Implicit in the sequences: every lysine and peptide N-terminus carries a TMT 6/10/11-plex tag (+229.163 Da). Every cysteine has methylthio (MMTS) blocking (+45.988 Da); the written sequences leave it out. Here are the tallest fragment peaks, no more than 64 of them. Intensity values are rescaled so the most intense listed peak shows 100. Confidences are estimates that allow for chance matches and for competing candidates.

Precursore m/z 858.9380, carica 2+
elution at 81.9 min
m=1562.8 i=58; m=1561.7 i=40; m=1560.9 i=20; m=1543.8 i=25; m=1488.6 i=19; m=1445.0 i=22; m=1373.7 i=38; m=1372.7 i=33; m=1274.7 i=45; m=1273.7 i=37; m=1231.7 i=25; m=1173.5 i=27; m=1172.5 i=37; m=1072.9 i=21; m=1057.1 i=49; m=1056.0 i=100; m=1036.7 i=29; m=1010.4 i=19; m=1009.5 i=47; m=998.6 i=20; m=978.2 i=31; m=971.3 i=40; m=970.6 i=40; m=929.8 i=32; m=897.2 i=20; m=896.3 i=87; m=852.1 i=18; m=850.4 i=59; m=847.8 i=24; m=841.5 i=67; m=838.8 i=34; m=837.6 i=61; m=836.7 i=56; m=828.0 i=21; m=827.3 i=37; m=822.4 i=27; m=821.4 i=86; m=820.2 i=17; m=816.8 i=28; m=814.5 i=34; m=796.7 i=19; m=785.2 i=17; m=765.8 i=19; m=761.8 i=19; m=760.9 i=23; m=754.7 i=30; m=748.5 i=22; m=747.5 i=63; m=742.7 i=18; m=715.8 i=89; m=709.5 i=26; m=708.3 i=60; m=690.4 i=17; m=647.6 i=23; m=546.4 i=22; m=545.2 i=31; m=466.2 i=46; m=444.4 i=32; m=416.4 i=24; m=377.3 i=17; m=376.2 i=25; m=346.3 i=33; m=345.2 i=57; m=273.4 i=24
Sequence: DVTYICPFTGAVR, probability 0.99
Mods: only the fixed ones | Formula: C74[13C]4H122N17[15N]O21S2 | Precursor mass error: +2.1 ppm | Source protein: Phosphatidylinositol-3,5-bisphosphate 3-phosphatase MTMR2 (MTMR2, Q13614) | Organism: Homo sapiens | Neutral mass: 1715.861 Da | Order not shown by the fragments: P7-R13
Marked peaks: 345.2 [y3 or b1] | 416.4 [a2] | 444.4 [b2] | 545.2 [b3] | 690.4 [b4-H2O] | 708.3 [b4] | 709.5 [b4 iso1] | 747.5 [y7] | 748.5 [y7 iso1] | 821.4 [b5] | 822.4 [b5 iso1] | 896.3 [y8] | 897.2 [y8 iso1] | 970.6 [b6] | 1009.5 [y9] | 1010.4 [y9 iso1] | 1172.5 [y10] | 1173.5 [y10 iso1] | 1273.7 [y11] | 1372.7 [y12]

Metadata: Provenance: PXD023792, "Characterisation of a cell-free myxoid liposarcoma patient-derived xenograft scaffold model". Sample species: Homo sapiens. Sample conditions: material: decellularised tumour scaffold; clinical group: myxoid liposarcoma. Digested with trypsin. Recorded with CID fragmentation (instrument: Orbitrap Fusion). Fragment m/z values are accurate only to about 0.5.